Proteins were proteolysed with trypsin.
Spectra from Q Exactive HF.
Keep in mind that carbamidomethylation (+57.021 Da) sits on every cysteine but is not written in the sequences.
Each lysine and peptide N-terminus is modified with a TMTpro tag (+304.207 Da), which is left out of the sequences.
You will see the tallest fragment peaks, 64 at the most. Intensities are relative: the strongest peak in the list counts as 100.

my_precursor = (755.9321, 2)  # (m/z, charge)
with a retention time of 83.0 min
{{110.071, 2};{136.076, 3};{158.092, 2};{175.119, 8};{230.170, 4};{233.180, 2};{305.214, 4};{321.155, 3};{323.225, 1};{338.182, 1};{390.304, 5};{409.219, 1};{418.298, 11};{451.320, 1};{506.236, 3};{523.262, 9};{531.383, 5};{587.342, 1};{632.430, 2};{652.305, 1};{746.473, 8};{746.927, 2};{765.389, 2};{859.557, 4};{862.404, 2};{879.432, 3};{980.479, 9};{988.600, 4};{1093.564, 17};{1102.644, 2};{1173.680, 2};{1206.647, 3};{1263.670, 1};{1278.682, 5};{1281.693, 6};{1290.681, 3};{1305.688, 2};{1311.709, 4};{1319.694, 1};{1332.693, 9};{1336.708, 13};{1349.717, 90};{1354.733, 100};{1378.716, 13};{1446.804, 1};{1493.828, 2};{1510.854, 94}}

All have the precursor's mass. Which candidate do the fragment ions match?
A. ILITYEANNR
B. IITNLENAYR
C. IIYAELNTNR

The answer is B. Totals of matched b and y ions: 5 for A, 17 for B and 6 for C.

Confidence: confident
Fragment ions:
m/z 175.119: y1
m/z 338.182: y2
m/z 409.219: y3
m/z 523.262: y4
m/z 652.305: y5
m/z 765.389: y6
m/z 879.432: y7
m/z 980.479: y8
m/z 1093.564: y9
m/z 418.298: b1
m/z 531.383: b2
m/z 632.430: b3
m/z 746.473: b4
m/z 859.557: b5
m/z 988.600: b6
m/z 1102.644: b7
m/z 1173.680: b8
m/z 158.092: y1-17
m/z 321.155: y2-17
m/z 506.236: y4-17
m/z 862.404: y7-17
m/z 390.304: a1
m/z 746.927: precursor-18^2
m/z 1510.854: precursor
m/z 136.076: imm(Y)
m/z 305.214: whole tag